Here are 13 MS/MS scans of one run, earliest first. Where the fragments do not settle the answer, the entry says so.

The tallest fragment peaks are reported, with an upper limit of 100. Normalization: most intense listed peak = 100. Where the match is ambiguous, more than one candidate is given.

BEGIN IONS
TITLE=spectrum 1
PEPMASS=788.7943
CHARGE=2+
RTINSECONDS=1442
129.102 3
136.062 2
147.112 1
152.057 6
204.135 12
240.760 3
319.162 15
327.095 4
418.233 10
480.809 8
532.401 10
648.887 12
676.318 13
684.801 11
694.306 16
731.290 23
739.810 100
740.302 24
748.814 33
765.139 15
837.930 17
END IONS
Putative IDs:
1. KGTGDC[+57.0215]S[+79.9663]DEEVDGK	55%
2. KGT[+79.9663]GDC[+57.0215]SDEEVDGK	35%
Protein: Myosin-9 (Myh9, Q8VDD5)
Marked peaks, taking the likeliest candidate: 147.112 -> y1, 204.135 -> y2, 319.162 -> y3, 418.233 -> y4, 676.318 -> y6, 129.102 -> y1-18, 739.810 -> precursor-98^2+

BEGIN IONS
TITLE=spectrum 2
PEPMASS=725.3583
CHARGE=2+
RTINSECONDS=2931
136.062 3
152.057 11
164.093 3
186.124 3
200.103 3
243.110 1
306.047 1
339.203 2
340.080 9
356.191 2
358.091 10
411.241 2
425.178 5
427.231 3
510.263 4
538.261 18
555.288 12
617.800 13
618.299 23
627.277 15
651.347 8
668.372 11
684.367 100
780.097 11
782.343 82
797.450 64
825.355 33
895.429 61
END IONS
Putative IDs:
1. GAAQNIIPAS[+79.9663]TGAAK	40%
2. GAAQNIIPAST[+79.9663]GAAK	20%
Marked peaks, taking the likeliest candidate: 782.343 -> y8, 895.429 -> y9, 200.103 -> b3, 555.288 -> b6, 668.372 -> b7, 684.367 -> y8-98, 797.450 -> y9-98, 425.178 -> b5-17, 538.261 -> b6-17, 651.347 -> b7-17, 243.110 -> internal QN, 356.191 -> internal QNI, 427.231 -> internal AQNI

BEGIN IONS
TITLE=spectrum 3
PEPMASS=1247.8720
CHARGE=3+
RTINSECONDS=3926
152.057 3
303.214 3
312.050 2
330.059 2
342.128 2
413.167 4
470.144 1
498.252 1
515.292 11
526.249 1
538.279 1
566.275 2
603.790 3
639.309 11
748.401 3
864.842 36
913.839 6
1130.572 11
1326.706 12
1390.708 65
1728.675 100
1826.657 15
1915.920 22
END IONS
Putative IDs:
1. M[+15.9949]LPHAPGVQMQAIPEDAIPEES[+79.9663]GDEDEEDPDKR	55%
Marked peaks: 303.214 -> y2, 515.292 -> y4, 1826.657 -> y15, 913.839 -> y15^2+, 566.275 -> b5, 603.790 -> b11^2+, 639.309 -> b12^2+, 1728.675 -> y15-98, 864.842 -> y15-98^2+, 538.279 -> a5, 342.128 -> internal PED, 413.167 -> internal PEDA, 526.249 -> internal PEDAI

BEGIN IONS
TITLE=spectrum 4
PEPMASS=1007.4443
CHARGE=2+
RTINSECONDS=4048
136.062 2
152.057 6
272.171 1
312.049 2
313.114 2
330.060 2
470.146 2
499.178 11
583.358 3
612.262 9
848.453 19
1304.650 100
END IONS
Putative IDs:
1. S[+79.9663]QDADLPGSSGAPENLTFK	60%
Marked peaks: 848.453 -> y7, 1304.650 -> y13, 313.114 -> b3-98, 499.178 -> b5-98, 612.262 -> b6-98

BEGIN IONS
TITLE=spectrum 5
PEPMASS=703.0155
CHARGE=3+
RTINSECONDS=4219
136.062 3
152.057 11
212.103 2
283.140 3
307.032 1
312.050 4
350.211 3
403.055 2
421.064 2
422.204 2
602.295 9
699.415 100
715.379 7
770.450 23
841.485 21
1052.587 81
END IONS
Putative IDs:
1. AAS[+79.9663]LNYLNQPNAAPLQVSR	90%
PTMs: phosphorylation on S3 | Calculated monoisotopic mass: 2106.0259 Da | Share of listed intensity explained: 91% | Backbone bonds with an ion: 4 of 18 | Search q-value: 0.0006 | Protein: Kinesin light chain 4 (Klc4, Q9DBS5) | Residues the ladder does not order: A1-Q9, P10-N11, P14-R19
Marked peaks: 699.415 -> y6, 350.211 -> y6^2+, 770.450 -> y7, 841.485 -> y8, 1052.587 -> y10, 212.103 -> b3-98, 602.295 -> b6-98, 715.379 -> b7-98, 283.140 -> internal PNA

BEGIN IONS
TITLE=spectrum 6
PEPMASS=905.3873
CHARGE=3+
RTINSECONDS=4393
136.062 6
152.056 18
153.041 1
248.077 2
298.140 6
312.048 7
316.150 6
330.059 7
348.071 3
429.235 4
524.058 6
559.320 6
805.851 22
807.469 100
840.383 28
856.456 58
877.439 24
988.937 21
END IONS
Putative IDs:
1. DTVIIVS[+79.9663]EPSEDEES[+79.9663]HDLPSVTR	35%
2. DTVIIVS[+79.9663]EPS[+79.9663]EDEESHDLPSVTR	20%
Marked peaks, taking the likeliest candidate: 559.320 -> y5, 316.150 -> b3, 429.235 -> b4, 840.383 -> y15-98^2+, 298.140 -> b3-18

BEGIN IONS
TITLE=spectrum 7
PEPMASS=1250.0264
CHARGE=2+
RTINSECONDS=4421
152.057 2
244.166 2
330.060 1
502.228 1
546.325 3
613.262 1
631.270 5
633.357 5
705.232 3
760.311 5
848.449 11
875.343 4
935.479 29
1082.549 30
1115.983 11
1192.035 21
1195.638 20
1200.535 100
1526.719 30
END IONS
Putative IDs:
1. GLFS[+79.9663]DEEDSEDLFSSQSSSKPK	98%
PTMs: phosphorylation on S4 | Calculated monoisotopic mass: 2498.0374 Da | Share of listed intensity explained: 44% | Backbone bonds with an ion: 7 of 21 | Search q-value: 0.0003 | Protein: WASH complex subunit 2 (Washc2, Q6PGL7) | Residues the ladder does not order: G1-D11, S15-Q16, S18-K20, P21-K22
Marked peaks: 244.166 -> y2, 546.325 -> y5, 633.357 -> y6, 848.449 -> y8, 935.479 -> y9, 1082.549 -> y10, 1195.638 -> y11, 1115.983 -> y20-98^2+, 502.228 -> b5-98, 631.270 -> b6-98, 760.311 -> b7-98, 875.343 -> b8-98

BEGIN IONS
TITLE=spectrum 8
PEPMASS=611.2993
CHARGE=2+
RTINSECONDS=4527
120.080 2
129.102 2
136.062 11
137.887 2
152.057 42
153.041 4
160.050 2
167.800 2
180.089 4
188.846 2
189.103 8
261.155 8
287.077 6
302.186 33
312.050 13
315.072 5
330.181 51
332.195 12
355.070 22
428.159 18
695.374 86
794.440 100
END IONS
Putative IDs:
1. S[+79.9663]FLVSYIANK	99%
PTMs: phosphorylation on S1 | Calculated monoisotopic mass: 1220.5842 Da | Share of listed intensity explained: 67% | Backbone bonds with an ion: 5 of 9 | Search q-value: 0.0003 | Protein: Glutamine--tRNA ligase (Qars1, Q8BML9) | Residues the ladder does not order: S1-F2, S5-I7, N9-K10
Marked peaks: 261.155 -> y2, 332.195 -> y3, 695.374 -> y6, 794.440 -> y7, 315.072 -> b2, 428.159 -> b3, 129.102 -> y1-18, 330.181 -> b3-98, 287.077 -> a2, 120.080 -> immonium F

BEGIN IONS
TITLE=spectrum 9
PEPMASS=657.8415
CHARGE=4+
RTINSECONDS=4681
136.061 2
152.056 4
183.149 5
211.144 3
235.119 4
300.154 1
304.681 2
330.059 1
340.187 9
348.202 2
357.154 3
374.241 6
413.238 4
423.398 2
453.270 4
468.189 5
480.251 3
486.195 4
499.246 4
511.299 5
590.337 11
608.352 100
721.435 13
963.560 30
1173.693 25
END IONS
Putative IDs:
1. QGSFTIDKPSS[+79.9663]NIPIELIPHINK	30%
2. QGSFTIDKPS[+79.9663]SNIPIELIPHINK	25%
3. QGS[+79.9663]FTIDKPSSNIPIELIPHINK	20%
4. QGSFT[+79.9663]IDKPSSNIPIELIPHINK	10%
Protein: Centrosomal protein of 170 kDa (Cep170, Q6A065)
Marked peaks, taking the likeliest candidate: 374.241 -> y3, 511.299 -> y4, 608.352 -> y5, 304.681 -> y5^2+, 721.435 -> y6, 963.560 -> y8, 1173.693 -> y10, 183.149 -> internal IP-28, 211.144 -> internal IP, 235.119 -> internal PH, 340.187 -> internal PIE, 348.202 -> internal IPH, 453.270 -> internal IPIE

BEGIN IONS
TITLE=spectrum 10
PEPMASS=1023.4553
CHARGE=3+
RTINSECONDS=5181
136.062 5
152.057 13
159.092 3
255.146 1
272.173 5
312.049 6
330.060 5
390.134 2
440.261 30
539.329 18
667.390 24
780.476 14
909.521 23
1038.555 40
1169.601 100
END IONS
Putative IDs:
1. VS[+79.9663]KEEETDENETEWLMEEIQVPAPR	45%
2. VSKEEETDENET[+79.9663]EWLMEEIQVPAPR	20%
3. VSKEEET[+79.9663]DENETEWLMEEIQVPAPR	20%
Protein: Cation-independent mannose-6-phosphate receptor (Igf2r, Q07113)
Marked peaks, taking the likeliest candidate: 272.173 -> y2, 440.261 -> y4, 539.329 -> y5, 667.390 -> y6, 780.476 -> y7, 909.521 -> y8, 1038.555 -> y9, 1169.601 -> y10, 255.146 -> y2-17, 390.134 -> internal MEE, 159.092 -> immonium W

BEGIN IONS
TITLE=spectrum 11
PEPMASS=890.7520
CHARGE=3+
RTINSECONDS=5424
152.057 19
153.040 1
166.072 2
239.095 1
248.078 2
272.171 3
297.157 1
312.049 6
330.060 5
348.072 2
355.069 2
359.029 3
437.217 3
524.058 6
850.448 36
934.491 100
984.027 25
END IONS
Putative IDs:
1. S[+79.9663]VQS[+79.9663]AAVPAPTSQLLSSLEKDEPR	60%
Marked peaks: 272.171 -> y2, 850.448 -> y15^2+, 934.491 -> y17^2+, 984.027 -> y18^2+, 297.157 -> b3-98

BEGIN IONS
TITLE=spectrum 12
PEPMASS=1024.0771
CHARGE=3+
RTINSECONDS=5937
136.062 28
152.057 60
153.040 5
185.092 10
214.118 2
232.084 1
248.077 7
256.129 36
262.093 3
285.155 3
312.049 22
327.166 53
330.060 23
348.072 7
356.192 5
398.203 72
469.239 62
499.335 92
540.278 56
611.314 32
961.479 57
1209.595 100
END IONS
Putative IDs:
1. [+42.0106]-AAAAAAAAAAGDS[+79.9663]DS[+79.9663]WDADTFSMEDPVRK	85%
PTMs: acetylation on the N-terminus, phosphorylation on S13 and phosphorylation on S15 | Calculated monoisotopic mass: 3069.2100 Da | Share of listed intensity explained: 78% | Backbone bonds with an ion: 10 of 28 | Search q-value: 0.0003 | Residues the ladder does not order: A1-A2, A9-D19, T20-F21, S22-D25, P26-K29
Marked peaks: 499.335 -> y4, 961.479 -> y8, 1209.595 -> y10, 185.092 -> b2, 256.129 -> b3, 327.166 -> b4, 398.203 -> b5, 469.239 -> b6, 540.278 -> b7, 611.314 -> b8, 214.118 -> internal AAA, 285.155 -> internal AAAA

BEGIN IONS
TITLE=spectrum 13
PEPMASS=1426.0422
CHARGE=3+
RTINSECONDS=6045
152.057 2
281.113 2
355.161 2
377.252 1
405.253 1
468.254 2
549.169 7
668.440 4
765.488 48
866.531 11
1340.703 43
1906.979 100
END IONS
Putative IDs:
1. SQS[+79.9663]PS[+79.9663]PPPLPEDLEKAPVVLQPEQIVSEEETPPPLLTK	40%
2. S[+79.9663]QSPS[+79.9663]PPPLPEDLEKAPVVLQPEQIVSEEETPPPLLTK	10%
3. S[+79.9663]QS[+79.9663]PSPPPLPEDLEKAPVVLQPEQIVSEEETPPPLLTK	10%
Marked peaks, taking the likeliest candidate: 668.440 -> y6, 765.488 -> y7, 866.531 -> y8, 1340.703 -> y12, 1906.979 -> y17, 549.169 -> b5-98, 355.161 -> internal QPE, 405.253 -> internal PPPL

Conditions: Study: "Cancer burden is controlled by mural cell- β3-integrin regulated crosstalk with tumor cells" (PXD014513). Sample origin: Mus musculus. The study asks how beta3-integrin on mural cells (pericytes) controls paracrine crosstalk with tumor cells. Phosphoproteomes were compared between wild-type and beta3-integrin-null pericytes, and between B16F0 melanoma cells treated for 24 hours with conditioned medium from wild-type or beta3-integrin-null pericytes. Conditions of this sample: extract: TiO2 phosphopeptide enrichment. The digesting enzyme was trypsin. Data were collected on Q Exactive Plus.